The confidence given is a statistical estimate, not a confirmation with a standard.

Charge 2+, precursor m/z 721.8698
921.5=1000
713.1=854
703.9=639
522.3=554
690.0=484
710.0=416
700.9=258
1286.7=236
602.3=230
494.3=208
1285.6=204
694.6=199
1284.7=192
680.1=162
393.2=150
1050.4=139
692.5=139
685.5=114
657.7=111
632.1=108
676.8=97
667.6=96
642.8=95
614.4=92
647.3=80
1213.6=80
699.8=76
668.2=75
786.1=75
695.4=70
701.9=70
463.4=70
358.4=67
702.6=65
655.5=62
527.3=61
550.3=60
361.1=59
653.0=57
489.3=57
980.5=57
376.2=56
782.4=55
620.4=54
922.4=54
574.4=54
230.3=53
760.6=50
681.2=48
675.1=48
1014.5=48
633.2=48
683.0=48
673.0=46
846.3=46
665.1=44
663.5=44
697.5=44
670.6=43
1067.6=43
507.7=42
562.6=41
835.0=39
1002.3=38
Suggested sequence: (+229.16)-YEPNC(+57.02)SSK(+229.16)
Certainty: near certain
Mods: a TMT 6/10/11-plex tag on the N-terminus, carbamidomethylation on C5 and a TMT 6/10/11-plex tag on K8
Formula: C56[13C]8H101N13[15N]2O20S
Precursor mass error: -1.8 ppm
Explained intensity: 41%
Cleavages seen: 6 of 7
From protein: Procathepsin L (Ctsl, P07154)
Protein positions: 265-272
Organism: Rattus norvegicus
Measured neutral mass: 1441.725 Da
Peptide ends: one end was not made by the enzyme
Fragment matches: 376.2 y1; 393.2 b1; 463.4 y2; 494.3 a2; 522.3 b2; 550.3 y3; 710.0 y4; 713.1 precursor-H2O++; 921.5 y6; 922.4 y6 13C; 980.5 b6; 1050.4 y7 or b7-NH3; 1067.6 b7

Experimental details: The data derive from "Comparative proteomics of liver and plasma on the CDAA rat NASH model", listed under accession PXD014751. Sample from Rattus norvegicus. Sample details: strain: Han Wistar (RjHan:WI); time: 12 weeks on diet; diet: CDAA and CSAA animals mixed in one TMT plex. Cleaved with trypsin. Instrument: Orbitrap Fusion Lumos, CID. Expect fragment mass errors of up to 0.5 m/z.